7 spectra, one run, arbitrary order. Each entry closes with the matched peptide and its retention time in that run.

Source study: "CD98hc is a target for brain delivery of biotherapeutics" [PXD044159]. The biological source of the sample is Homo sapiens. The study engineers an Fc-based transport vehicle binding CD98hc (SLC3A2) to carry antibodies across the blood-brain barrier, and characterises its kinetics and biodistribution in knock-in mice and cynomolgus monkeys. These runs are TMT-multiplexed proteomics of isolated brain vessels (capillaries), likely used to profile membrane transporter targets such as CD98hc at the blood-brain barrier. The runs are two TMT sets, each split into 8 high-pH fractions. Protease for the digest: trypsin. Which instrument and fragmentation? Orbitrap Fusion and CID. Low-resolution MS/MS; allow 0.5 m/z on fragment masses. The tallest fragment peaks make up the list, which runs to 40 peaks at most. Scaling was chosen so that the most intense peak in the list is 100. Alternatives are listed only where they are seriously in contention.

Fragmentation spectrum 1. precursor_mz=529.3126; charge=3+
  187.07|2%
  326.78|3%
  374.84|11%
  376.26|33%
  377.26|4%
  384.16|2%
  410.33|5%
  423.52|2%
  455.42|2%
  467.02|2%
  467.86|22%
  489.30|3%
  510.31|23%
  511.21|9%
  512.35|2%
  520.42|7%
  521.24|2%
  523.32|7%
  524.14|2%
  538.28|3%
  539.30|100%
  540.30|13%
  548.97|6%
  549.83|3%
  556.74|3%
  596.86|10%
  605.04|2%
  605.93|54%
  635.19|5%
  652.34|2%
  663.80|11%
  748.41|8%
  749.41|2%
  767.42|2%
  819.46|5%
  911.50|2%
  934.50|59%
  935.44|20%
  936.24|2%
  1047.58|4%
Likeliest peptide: (+229.16)-YELIADIYK(+229.16)
Reliability: 99%
Assignments: 326.78 y3²⁺, 374.84 b4²⁺, 376.26 y1, 377.26 y1 13C, 384.16 y4²⁺, 410.33 b5²⁺, 467.86 b6²⁺, 539.30 y2, 540.30 y2 13C, 596.86 b8-H2O²⁺, 605.93 b8²⁺, 652.34 y3, 748.41 b4, 767.42 y4, 819.46 b5, 934.50 b6, 935.44 b6 13C, 1047.58 b7
RT: 136.7 min

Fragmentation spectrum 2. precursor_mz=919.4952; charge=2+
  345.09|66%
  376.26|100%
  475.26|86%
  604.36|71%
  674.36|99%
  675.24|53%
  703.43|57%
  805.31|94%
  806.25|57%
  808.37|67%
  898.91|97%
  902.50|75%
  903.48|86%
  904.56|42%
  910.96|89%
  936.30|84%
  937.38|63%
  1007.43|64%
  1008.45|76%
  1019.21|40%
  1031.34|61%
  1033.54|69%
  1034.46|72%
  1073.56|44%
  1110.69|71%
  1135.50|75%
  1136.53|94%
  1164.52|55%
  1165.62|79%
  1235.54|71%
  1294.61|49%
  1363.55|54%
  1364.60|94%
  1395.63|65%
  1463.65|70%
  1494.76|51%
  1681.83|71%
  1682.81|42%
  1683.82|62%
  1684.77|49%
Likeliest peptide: (+229.16)-DVTEMMAQVEVK(+229.16)
Reliability: 99%
Assignments: 345.09 b1, 376.26 y1, 475.26 y2, 604.36 y3, 674.36 b4, 675.24 b4 13C, 703.43 y4, 805.31 b5, 806.25 b5 13C, 902.50 y6, 936.30 b6, 937.38 b6 13C, 1007.43 b7, 1033.54 y7, 1135.50 b8, 1164.52 y8, 1363.55 b10
RT: 124.9 min

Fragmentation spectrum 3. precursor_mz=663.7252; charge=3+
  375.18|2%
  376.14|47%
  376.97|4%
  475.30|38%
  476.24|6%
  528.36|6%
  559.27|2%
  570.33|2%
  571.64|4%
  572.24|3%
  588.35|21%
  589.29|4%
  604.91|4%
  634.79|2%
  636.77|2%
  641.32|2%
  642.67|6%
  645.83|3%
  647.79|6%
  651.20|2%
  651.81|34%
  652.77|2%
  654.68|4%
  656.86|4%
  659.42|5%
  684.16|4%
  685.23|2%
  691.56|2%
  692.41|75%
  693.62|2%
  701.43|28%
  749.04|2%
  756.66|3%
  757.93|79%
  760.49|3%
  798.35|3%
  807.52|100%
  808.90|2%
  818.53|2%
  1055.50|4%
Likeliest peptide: (+229.16)-ILDQENLSSTALVK(+229.16)
Reliability: 99%
Assignments: 376.14 y1, 376.97 y1 13C, 475.30 y2, 476.24 y2 13C, 528.36 b7²⁺, 588.35 y3, 589.29 y3 13C, 641.32 y4-H2O, 645.83 y10²⁺, 656.86 b10-H2O²⁺, 659.42 y4, 692.41 b11-H2O²⁺, 701.43 b11²⁺, 749.04 b12-H2O²⁺, 757.93 b12²⁺, 760.49 y5, 807.52 b13²⁺, 1055.50 b7
RT: 122.7 min

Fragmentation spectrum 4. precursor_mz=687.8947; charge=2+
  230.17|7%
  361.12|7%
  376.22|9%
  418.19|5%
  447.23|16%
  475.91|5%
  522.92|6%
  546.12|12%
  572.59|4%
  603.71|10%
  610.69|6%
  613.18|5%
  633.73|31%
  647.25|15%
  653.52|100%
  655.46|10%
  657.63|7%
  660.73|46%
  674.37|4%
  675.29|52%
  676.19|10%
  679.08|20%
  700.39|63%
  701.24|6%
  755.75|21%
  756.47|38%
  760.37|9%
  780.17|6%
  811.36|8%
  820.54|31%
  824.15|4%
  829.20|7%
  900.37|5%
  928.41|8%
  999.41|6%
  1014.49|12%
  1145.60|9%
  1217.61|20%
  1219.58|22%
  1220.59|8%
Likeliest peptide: (+229.16)-MGQEPGVAK(+229.16)
Reliability: 99%
Assignments: 361.12 b1, 376.22 y1, 418.19 b2, 447.23 y2, 546.12 b3, 647.25 a4, 675.29 b4, 676.19 b4 13C, 679.08 precursor-H2O²⁺, 700.39 y5, 701.24 y5 13C, 811.36 b6-H2O, 829.20 b6, 900.37 a7, 928.41 b7, 999.41 b8, 1014.49 y8
RT: 33.8 min

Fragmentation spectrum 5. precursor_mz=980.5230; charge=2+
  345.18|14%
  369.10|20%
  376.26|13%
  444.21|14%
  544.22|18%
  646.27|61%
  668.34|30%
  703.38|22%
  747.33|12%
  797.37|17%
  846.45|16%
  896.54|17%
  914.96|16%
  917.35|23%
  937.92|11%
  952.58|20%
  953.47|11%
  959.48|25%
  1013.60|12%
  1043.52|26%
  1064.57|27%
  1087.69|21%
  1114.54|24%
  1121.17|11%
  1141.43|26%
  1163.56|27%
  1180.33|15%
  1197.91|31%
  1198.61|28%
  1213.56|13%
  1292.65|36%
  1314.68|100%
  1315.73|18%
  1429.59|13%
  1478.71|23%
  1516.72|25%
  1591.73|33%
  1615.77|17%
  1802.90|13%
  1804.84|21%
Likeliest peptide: (+229.16)-DVSDTVAFVEWIPPR
Reliability: 99%
Assignments: 345.18 b1, 369.10 y3, 444.21 b2, 646.27 b4, 668.34 y5, 747.33 b5, 797.37 y6, 846.45 b6, 896.54 y7, 917.35 b7, 1043.52 y8, 1064.57 b8, 1114.54 y9, 1163.56 b9, 1213.56 y10, 1292.65 b10, 1314.68 y11, 1315.73 y11 13C, 1429.59 y12, 1478.71 b11, 1516.72 y13, 1591.73 b12, 1615.77 y14
RT: 167.1 min

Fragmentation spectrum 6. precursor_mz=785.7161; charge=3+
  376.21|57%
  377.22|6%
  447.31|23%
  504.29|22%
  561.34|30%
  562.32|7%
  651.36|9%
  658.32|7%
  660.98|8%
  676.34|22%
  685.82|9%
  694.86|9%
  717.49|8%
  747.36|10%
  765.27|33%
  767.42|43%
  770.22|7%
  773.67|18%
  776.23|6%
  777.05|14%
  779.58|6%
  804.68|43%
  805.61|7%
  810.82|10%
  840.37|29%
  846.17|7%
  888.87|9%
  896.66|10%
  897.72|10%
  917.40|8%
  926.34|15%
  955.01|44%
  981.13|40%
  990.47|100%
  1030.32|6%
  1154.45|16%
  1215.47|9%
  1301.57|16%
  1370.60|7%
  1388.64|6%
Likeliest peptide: (+229.16)-DWSFPYEFSYGADGGAK(+229.16)
Reliability: 99%
Assignments: 376.21 y1, 377.22 y1 13C, 447.31 y2, 504.29 y3, 561.34 y4, 562.32 y4 13C, 651.36 b8²⁺, 658.32 y5-H2O, 676.34 y5, 685.82 b9-H2O²⁺, 694.86 b9²⁺, 765.27 b4, 767.42 b10-H2O²⁺, 776.23 b10²⁺, 779.58 precursor-H2O³⁺, 804.68 b11²⁺, 840.37 b12²⁺, 888.87 b13-H2O²⁺, 917.40 b14-H2O²⁺, 926.34 b14²⁺, 955.01 b15²⁺, 990.47 b16²⁺, 1154.45 b7, 1301.57 b8, 1370.60 b9-H2O, 1388.64 b9
RT: 150.7 min

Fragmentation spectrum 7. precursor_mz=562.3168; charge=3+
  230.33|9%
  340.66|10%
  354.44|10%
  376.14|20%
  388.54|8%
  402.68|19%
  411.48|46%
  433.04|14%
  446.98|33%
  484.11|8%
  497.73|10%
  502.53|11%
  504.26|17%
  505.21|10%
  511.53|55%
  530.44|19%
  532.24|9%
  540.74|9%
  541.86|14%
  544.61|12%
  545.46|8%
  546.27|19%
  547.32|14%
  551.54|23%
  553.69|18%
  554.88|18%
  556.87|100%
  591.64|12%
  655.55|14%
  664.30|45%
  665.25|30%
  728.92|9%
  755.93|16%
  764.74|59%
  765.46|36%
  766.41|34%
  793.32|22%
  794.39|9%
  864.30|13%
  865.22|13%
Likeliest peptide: (+229.16)-RALHNAEC(+57.02)QK(+229.16)
Reliability: 99%
Assignments: 354.44 b4²⁺, 376.14 y1, 411.48 b5²⁺, 446.98 b6²⁺, 504.26 y2, 511.53 b7²⁺, 655.55 b9²⁺, 664.30 y3, 793.32 y4, 794.39 y4 13C, 864.30 y5
RT: 8.9 min